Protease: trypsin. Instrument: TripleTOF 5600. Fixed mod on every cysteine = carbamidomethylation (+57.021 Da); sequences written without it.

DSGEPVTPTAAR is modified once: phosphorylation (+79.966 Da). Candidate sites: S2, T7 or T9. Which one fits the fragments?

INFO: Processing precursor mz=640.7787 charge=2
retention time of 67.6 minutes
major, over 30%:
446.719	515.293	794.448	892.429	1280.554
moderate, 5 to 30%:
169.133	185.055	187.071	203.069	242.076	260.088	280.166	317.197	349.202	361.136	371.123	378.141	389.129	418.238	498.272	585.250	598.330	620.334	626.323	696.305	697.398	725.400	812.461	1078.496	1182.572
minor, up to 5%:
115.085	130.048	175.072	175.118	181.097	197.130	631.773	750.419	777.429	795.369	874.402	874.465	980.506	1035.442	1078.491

Placement on T7 fits y(4) at 418.238 and y(5) at 515.293; placement on T9 does not. The fragment evidence, b(4) at 389.129, y(8)²⁺ at 446.719 and y(8) at 892.429, agrees with T7 but not with S2. site: T7 | peptide: DSGEPVT[Phospho]PTAAR.

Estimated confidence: almost certain, 99%
Peaks accounted for:
m/z 169.133: internal PV-CO
m/z 175.072: a(2)
m/z 175.118: y(1)
m/z 185.055: b(2)-H2O
m/z 187.071: internal GE
m/z 197.130: internal PV
m/z 203.069: b(2)
m/z 242.076: b(3)-H2O
m/z 260.088: b(3)
m/z 317.197: y(3)
m/z 349.202: y(7)-H3PO4²⁺
m/z 361.136: a(4)
m/z 371.123: b(4)-H2O
m/z 378.141: internal PVT[Phospho]
m/z 389.129: b(4)
m/z 418.238: y(4)
m/z 446.719: y(8)²⁺
m/z 498.272: y(5)-NH3
m/z 515.293: y(5)
m/z 585.250: b(6)
m/z 598.330: y(6)-H3PO4
m/z 631.773: precursor-H2O²⁺
m/z 696.305: y(6)
m/z 697.398: y(7)-H3PO4
m/z 794.448: y(8)-H3PO4
m/z 795.369: y(7)
m/z 892.429: y(8)
m/z 980.506: y(10)-H3PO4
m/z 1078.491: y(10)
m/z 1280.554: precursor